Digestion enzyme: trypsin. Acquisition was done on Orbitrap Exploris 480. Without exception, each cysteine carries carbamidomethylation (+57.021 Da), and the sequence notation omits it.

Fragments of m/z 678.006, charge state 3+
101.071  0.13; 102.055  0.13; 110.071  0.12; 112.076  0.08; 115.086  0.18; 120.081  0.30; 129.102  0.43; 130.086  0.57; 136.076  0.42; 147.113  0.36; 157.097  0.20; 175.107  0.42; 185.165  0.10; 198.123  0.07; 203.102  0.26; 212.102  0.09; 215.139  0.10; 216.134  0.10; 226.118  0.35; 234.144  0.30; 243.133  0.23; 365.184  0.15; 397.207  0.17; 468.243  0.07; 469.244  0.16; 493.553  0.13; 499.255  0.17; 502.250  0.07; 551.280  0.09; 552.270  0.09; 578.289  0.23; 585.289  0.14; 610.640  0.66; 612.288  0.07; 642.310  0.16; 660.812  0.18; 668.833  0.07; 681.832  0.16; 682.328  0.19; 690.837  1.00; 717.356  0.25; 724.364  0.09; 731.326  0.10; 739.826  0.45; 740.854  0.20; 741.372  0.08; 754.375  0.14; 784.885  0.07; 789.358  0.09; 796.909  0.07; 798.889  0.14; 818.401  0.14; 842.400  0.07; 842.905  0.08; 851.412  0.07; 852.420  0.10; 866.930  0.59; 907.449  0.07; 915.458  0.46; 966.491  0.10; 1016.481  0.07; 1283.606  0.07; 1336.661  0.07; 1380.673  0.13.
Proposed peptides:
  TTPPQLDTDRSYFLYSK (prob. 99%)
Monoisotopic mass: 2030.9949 Da | Matched intensity: 46% | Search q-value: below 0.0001 | Neutral mass: 2030.996 Da | Order not shown by the fragments: L6-R10, S11-L14
Peaks accounted for: {"y1 +K": 147.113, "y2 +S": 234.144, "y7": 907.449, "y12^2+": 754.375, "y14^2+ +PQ": 866.930, "y14^3+": 578.289, "y15^2+ +P": 915.458, "y15^3+": 610.640, "b2 +TT": 203.102, "b4 +PP": 397.207, "b14^2+": 818.401, "y1-H2O": 129.102, "y1-NH3": 130.086, "y2-H2O": 216.134, "a2": 175.107, "int. PPQLD": 551.280, "immonium Q": 101.071, "immonium F": 120.081, "immonium Y": 136.076}